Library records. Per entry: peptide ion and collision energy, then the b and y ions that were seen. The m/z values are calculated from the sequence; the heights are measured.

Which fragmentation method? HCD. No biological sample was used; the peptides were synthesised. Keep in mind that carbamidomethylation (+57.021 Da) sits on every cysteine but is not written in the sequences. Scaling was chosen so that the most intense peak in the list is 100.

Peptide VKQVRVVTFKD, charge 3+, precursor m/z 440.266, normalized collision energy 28
1) 134.045,10 = y1+
2) 228.171,10 = b2+
3) 262.140,14 = y2+
4) 306.203,4 = b5++
5) 355.737,2 = b6++
6) 356.229,5 = b3+
7) 405.271,2 = b7++
8) 409.208,4 = y3+
9) 432.751,2 = y7++
10) 455.298,1 = b4+
11) 455.795,8 = b8++
12) 482.285,14 = y8++
13) 510.256,6 = y4+
14) 529.329,10 = b9++
15) 546.314,100 = y9++
16) 593.377,3 = b10++
17) 609.324,1 = y5+
18) 610.362,72 = y10++
19) 710.467,2 = b6+
20) 809.536,2 = b7+
21) 910.583,4 = b8+
22) 1057.652,2 = b9+

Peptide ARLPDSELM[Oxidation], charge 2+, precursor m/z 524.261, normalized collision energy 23
1) 166.053,100 = y1+
2) 228.146,4 = b2+
3) 279.137,35 = y2+
4) 341.230,8 = b3+
5) 385.196,4 = b7++
6) 408.180,1 = y3+
7) 441.738,6 = b8++
8) 495.212,2 = y4+
9) 553.309,5 = b5+
10) 640.341,4 = b6+
11) 707.292,3 = y6+
12) 769.384,29 = b7+
13) 820.376,2 = y7+
14) 882.468,45 = b8+

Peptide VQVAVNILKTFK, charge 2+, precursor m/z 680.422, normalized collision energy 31
1) 147.113,7 = y1+
2) 228.134,100 = b2+
3) 294.181,5 = y2+
4) 327.203,26 = b3+
5) 395.229,9 = y3+
6) 398.240,19 = b4+
7) 432.271,1 = y7++
8) 481.805,3 = y8++
9) 497.308,6 = b5+
10) 517.324,4 = y9++
11) 523.324,11 = y4+
12) 566.858,13 = y10++
13) 611.351,1 = b6+
14) 630.887,8 = y11++
15) 636.408,11 = y5+
16) 724.435,2 = b7+
17) 749.492,5 = y6+
18) 837.519,1 = b8+
19) 863.535,21 = y7+
20) 962.603,18 = y8+
21) 1033.641,36 = y9+
22) 1066.662,2 = b10+
23) 1132.709,43 = y10+

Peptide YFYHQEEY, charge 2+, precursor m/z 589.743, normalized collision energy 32
1) 182.081,100 = y1+
2) 311.139,10 = b2+
3) 370.164,1 = b5++
4) 434.677,3 = y6++
5) 474.202,1 = b3+
6) 568.225,3 = y4+
7) 611.261,10 = b4+
8) 705.284,19 = y5+
9) 739.320,12 = b5+
10) 868.362,24 = b6+
11) 997.405,6 = b7+
12) 1015.416,4 = y7+

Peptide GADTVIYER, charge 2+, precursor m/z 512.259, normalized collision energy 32
1) 129.066,19 = b2+
2) 175.119,15 = y1+
3) 244.093,11 = b3+
4) 304.162,5 = y2+
5) 345.140,12 = b4+
6) 444.209,5 = b5+
7) 467.225,34 = y3+
8) 580.309,100 = y4+
9) 679.377,38 = y5+
10) 780.425,20 = y6+
11) 895.452,23 = y7+

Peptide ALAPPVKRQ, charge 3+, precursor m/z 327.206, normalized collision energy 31
1) 185.128,13 = b2+
2) 303.178,2 = y2+
3) 314.200,34 = y5++
4) 362.727,70 = y6++
5) 398.245,7 = y7++
6) 431.272,7 = y3+
7) 530.341,10 = y4+
8) 627.394,100 = y5+
9) 724.446,10 = y6+